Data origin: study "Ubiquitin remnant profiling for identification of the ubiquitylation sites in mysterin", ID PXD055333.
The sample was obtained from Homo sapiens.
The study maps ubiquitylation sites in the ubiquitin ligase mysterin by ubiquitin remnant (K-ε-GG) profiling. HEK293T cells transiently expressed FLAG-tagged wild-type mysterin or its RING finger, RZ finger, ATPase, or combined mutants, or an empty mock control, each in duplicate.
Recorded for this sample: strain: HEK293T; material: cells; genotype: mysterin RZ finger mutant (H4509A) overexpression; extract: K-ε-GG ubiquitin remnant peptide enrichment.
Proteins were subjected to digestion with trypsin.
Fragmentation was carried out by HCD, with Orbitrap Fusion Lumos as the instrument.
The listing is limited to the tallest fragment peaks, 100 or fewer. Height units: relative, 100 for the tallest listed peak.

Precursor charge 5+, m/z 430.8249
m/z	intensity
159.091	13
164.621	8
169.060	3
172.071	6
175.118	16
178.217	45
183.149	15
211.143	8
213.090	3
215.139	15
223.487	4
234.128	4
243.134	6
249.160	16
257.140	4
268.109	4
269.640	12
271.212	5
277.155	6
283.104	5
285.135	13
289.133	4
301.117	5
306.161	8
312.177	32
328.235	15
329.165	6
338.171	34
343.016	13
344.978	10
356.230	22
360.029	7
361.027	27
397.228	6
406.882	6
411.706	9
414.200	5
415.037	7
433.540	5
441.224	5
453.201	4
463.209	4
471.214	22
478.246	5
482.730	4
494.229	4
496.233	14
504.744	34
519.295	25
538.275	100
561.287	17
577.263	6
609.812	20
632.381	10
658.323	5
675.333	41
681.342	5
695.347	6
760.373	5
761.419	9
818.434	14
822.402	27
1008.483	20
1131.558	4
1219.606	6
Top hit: K(+114.04)LYLEGNPLWFHPEHR [very strong]
Mods: a diglycine remnant of ubiquitin on K1
Calculated monoisotopic mass: 2149.0857 Da
Precursor error: +1.1 ppm
Share of listed intensity explained: 76%
Backbone bonds with an ion: 14 of 15
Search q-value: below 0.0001
Source protein: Serine/threonine-protein kinase 11-interacting protein (STK11IP, Q8N1F8)
Position in protein: 283-298
Species: Homo sapiens
Observed mass: 2149.088 Da
Stretches of unproven order: K1-L2
Fragment assignments: {"Imm-W": 159.091, "GN internal": 172.071, "y1": 175.118, "PL-CO internal": 183.149, "PL internal": 211.143, "LE-CO internal": 215.139, "LE internal": 243.134, "LY-CO internal": 249.160, "FH-CO internal": 257.140, "y4++": 269.640, "LY internal": 277.155, "EGN-H2O internal": 283.104, "FH internal": 285.135, "EGN internal": 301.117, "y2": 312.177, "a2": 328.235, "y5-H2O++": 329.165, "y5++": 338.171, "b2": 356.230, "PLW internal": 397.228, "y9+++": 406.882, "y6++": 411.706, "LEGN internal": 414.200, "y3": 441.224, "WFH internal": 471.214, "y7-NH3++": 496.233, "y7++": 504.744, "b3": 519.295, "y4": 538.275, "y8++": 561.287, "y9++": 609.812, "b4": 632.381, "y10-NH3++": 658.323, "y5": 675.333, "y11++": 695.347, "b5": 761.419, "b6": 818.434, "y6": 822.402, "y7": 1008.483}